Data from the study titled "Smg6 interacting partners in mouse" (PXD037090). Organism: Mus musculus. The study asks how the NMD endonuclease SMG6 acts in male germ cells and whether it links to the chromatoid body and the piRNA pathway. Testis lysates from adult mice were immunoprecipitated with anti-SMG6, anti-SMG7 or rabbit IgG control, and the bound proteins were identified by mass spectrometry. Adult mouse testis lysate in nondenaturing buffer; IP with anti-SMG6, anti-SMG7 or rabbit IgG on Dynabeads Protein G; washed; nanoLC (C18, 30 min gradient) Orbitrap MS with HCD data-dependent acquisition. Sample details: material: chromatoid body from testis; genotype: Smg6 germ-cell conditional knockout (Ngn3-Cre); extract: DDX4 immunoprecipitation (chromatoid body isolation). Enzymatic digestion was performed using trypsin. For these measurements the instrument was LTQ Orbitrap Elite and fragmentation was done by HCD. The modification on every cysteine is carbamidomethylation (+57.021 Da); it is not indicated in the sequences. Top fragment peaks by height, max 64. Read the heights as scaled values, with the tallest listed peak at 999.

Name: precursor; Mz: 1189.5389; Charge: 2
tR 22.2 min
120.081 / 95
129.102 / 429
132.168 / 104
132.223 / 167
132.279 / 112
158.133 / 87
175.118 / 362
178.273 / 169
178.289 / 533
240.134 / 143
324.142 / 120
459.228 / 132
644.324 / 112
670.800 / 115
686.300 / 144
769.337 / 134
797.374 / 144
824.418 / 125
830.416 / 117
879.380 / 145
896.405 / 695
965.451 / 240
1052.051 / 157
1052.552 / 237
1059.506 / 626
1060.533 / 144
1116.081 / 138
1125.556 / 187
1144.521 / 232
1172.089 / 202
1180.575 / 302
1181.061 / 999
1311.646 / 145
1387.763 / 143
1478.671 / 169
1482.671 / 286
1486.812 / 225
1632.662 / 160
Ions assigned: 896.405 [b7], 175.118 [y1], 1482.671 [y12], 965.451 [y8], 879.380 [y14^2], 769.337 [y6], 120.081 [immonium F]
Call: RGFFICDQPYEPVSPYSCR
ID confidence: strong
Competing matches: none in contention
Molecular formula: C106H152N28O31S2
Calculated mass: 2377.0620 Da
Explained intensity: 22%
Bonds covered: 5 of 18
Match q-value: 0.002
Protein: Bifunctional glutamate/proline--tRNA ligase (Eprs1, Q8CGC7)
Taxon: Mus musculus
Precursor neutral mass: 2377.063 Da